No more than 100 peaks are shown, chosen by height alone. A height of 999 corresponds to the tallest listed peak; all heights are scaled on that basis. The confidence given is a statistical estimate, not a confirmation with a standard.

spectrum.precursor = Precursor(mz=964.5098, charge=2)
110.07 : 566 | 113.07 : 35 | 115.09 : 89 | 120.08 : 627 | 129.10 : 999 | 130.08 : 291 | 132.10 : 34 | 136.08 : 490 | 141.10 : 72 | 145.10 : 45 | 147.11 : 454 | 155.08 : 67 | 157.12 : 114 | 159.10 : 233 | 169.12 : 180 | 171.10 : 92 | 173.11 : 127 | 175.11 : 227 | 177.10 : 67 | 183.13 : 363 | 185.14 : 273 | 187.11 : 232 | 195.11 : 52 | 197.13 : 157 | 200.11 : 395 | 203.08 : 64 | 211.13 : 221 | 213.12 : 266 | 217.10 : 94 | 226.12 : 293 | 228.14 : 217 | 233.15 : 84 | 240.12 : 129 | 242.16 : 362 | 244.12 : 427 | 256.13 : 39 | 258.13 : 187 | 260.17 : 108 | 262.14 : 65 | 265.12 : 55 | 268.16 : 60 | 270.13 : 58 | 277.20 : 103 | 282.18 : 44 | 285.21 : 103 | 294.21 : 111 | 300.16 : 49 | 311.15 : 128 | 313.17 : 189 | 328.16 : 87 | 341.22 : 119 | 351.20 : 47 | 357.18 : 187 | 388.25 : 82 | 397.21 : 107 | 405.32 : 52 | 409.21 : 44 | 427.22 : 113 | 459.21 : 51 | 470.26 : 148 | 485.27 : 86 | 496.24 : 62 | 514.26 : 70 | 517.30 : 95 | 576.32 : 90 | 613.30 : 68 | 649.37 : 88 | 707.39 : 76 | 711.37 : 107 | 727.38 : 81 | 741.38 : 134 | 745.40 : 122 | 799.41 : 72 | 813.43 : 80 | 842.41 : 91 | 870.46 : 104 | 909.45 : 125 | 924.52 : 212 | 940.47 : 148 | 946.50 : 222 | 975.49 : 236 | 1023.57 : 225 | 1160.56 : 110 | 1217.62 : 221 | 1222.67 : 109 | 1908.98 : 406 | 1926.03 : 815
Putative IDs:
#1 LLNEIQELTEEVEQIK	very likely, 90%
Modifications: none; Calculated mass: 1927.0150 Da; Error: -5.2 ppm; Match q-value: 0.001; Observed mass: 1927.005 Da
Matched peaks: 147.11 is y1; 341.22 is b3; 388.25 is y3; 470.26 is b4; 517.30 is y4; 745.40 is y6; 842.41 is y14-H2O^2; 975.49 is y8; 1217.62 is y10

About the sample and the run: The sample under study is from Acipenser baerii. The sample: material: seminal plasma; treatment: LH-RH injection. The peptides result from digestion with trypsin. Instrument: Orbitrap Exploris 480.